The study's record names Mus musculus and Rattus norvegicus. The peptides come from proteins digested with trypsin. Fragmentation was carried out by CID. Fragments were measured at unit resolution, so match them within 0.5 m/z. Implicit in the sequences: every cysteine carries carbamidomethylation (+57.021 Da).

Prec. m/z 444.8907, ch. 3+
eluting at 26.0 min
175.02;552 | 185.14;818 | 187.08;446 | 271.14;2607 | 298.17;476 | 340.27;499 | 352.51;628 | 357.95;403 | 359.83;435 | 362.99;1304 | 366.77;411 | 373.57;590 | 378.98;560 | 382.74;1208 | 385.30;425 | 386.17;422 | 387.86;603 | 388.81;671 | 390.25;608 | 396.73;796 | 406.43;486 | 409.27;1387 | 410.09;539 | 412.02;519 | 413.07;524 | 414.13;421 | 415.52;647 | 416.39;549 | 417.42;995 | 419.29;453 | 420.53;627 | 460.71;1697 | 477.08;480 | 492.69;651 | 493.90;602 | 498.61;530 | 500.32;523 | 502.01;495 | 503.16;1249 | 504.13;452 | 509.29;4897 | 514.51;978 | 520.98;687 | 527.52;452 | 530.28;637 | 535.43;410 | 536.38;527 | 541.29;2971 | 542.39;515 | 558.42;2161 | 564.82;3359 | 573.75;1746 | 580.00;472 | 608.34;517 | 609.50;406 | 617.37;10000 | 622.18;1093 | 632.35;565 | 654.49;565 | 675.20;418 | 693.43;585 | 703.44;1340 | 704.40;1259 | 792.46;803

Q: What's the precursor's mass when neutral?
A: The m/z less the proton mass (1.00728), all multiplied by 3, is 1331.650 Da.

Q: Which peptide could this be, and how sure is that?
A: VSEPHELPPGDR (confident)

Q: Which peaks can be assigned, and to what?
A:
175.02 → y1
187.08 → b2
271.14 → y5++
298.17 → b3-H2O
413.07 → b4
460.71 → y8++
509.29 → y9++
541.29 → y5
542.39 → y5 isotope
564.82 → y10-H2O++
573.75 → y10++
617.37 → y11++
654.49 → y6
792.46 → b7

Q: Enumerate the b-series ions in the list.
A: b2, b4 and b7.

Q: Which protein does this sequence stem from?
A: Leucine-rich repeat-containing protein 7 (Lrrc7, Q80TE7, Mus musculus), residues 1131 to 1142 (other genes whose proteins hold it: 5).

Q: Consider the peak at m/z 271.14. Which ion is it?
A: m/z 271.14 is due to y5++, that is, the last 5 residues (PPGDR), charge 2+.

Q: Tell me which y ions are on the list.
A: y1, y5, y6, y8, y9, y10 and y11.